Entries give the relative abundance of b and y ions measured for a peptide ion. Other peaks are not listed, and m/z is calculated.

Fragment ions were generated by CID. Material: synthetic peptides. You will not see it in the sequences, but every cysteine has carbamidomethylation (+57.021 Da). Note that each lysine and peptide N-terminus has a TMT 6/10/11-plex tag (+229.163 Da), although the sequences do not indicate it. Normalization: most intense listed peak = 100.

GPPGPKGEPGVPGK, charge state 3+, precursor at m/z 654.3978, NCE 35
265.679 1 y3^2+
287.192 7 b1
376.276 7 y1
384.244 2 b2
433.297 3 y2
496.818 8 b6^2+
525.329 6 b7^2+
530.350 68 y3
538.319 4 b4
589.850 100 b8^2+
629.418 4 y4
638.377 4 b9^2+
666.887 16 b10^2+
686.440 2 y5
712.437 5 y10^2+
716.422 42 b11^2+
740.948 6 y11^2+
783.493 40 y6
789.474 9 y12^2+
793.459 1 b13^2+
838.001 16 y13^2+
969.557 3 y8
1178.693 4 b8
1275.746 2 b9
1431.836 3 b11

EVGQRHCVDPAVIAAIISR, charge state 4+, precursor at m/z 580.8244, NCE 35
175.119 2 y1
262.151 9 y2
315.700 3 y6^2+
372.242 10 y7^2+
375.235 27 y3
421.777 2 y8^2+
437.554 9 b9^3+
469.905 2 b10^3+
488.319 31 y4
493.584 19 b11^3+
505.821 2 y10^2+
526.607 84 b12^3+
548.780 4 b7^2+
559.356 46 y5
559.979 17 y15^3+
563.335 4 y11^2+
564.301 96 b13^3+
587.980 60 b14^3+
598.314 2 b8^2+
602.665 2 y16^3+
611.659 100 b15^3+
621.672 1 y17^3+
630.393 27 y6
643.361 1 b4
649.354 60 b16^3+
654.695 1 y18^3+
655.827 10 b9^2+
687.049 42 b17^3+
692.884 1 y13^2+
716.060 29 b18^3+
739.872 10 b11^2+
743.477 11 y7
789.406 49 b12^2+
842.546 2 y8
845.948 13 b13^2+
881.467 2 b14^2+
916.986 9 b15^2+
973.528 1 b16^2+
1010.636 1 y10

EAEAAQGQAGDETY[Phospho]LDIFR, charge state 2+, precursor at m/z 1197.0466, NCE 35
359.213 20 b1
430.250 14 b2
435.271 21 y3
550.298 4 y4
559.292 42 b3
626.268 2 y9^2+
630.330 31 b4
654.779 7 y10^2+
663.382 10 y5
690.298 22 y11^2+
701.367 37 b5
754.327 2 y12^2+
829.425 41 b6
846.867 12 y14^2+
882.385 8 y15^2+
886.447 19 b7
906.412 14 y6
917.904 100 y16^2+
982.425 8 y17^2+
1007.460 33 y7
1014.505 71 b8
1017.944 9 y18^2+
1085.542 34 b9
1136.502 24 y8
1142.564 11 b10
1251.529 10 y9
1257.591 72 b11
1308.551 31 y10
1379.588 51 y11
1386.633 15 b12
1487.681 10 b13
1507.646 3 y12
1564.668 36 y13
1692.727 5 y14
1730.711 6 b14
1763.764 10 y15
1834.801 9 y16
1843.795 5 b15
1958.822 9 b16
1963.843 3 y17

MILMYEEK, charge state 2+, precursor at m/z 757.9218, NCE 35
361.211 67 b1
376.276 41 y1
474.295 85 b2
505.318 53 y2
587.379 93 b3
634.361 48 y3
718.419 75 b4
797.424 86 y4
881.483 33 b5
928.465 92 y5
1010.525 43 b6
1041.549 100 y6
1139.568 37 b7
1154.633 60 y7

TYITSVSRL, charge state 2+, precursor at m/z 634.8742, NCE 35
331.218 36 b1
494.281 45 b2
561.336 18 y5
569.327 100 b8^2+
607.365 55 b3
662.383 55 y6
708.413 36 b4
775.467 36 y7
795.445 45 b5
894.513 36 b6
938.531 64 y8
981.545 27 b7

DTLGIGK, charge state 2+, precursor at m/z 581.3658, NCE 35
345.197 57 b1
376.276 17 y1
433.297 89 y2
446.245 46 b2
546.381 27 y3
559.329 80 b3
603.403 100 y4
616.350 56 b4
716.487 49 y5
729.434 51 b5
786.456 15 b6
817.534 76 y6

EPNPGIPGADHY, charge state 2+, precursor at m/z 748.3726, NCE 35
319.140 8 y2
359.213 10 b1
434.167 3 y3
505.204 1 y4
562.226 2 y5
570.308 11 b3
657.836 22 b11^2+
659.278 87 y6
667.361 9 b4
724.383 11 b5
772.362 1 y7
837.467 100 b6
926.437 9 y9
934.520 1 b7
991.541 2 b8
1062.578 6 b9
1137.532 10 y11
1177.605 14 b10